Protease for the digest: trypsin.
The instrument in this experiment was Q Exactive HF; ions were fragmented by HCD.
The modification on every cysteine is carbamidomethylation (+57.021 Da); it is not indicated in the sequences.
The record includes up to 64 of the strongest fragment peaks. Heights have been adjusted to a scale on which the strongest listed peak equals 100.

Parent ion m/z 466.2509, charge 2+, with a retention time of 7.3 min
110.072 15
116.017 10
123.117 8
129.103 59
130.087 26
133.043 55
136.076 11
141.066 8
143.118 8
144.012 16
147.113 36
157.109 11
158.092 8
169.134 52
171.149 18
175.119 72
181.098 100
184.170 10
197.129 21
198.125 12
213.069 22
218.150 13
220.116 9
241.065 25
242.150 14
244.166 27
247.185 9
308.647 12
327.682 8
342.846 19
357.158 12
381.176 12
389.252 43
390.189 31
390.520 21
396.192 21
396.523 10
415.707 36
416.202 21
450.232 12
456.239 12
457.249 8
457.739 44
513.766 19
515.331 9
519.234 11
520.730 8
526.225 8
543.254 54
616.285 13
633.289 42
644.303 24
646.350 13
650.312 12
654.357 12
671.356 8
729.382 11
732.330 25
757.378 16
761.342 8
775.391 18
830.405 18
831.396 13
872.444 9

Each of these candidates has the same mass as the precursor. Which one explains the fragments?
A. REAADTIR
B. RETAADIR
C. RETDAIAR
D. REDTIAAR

A, peptide REAADTIR.

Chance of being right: 98%
Fragment annotation:
157.109 y1-H2O
158.092 y1-NH3
175.119 y1
389.252 y3
457.249 precursor-H2O^2+
457.739 precursor-NH3^2+
526.225 b5-NH3
543.254 b5
644.303 b6
646.350 y6
757.378 b7
775.391 y7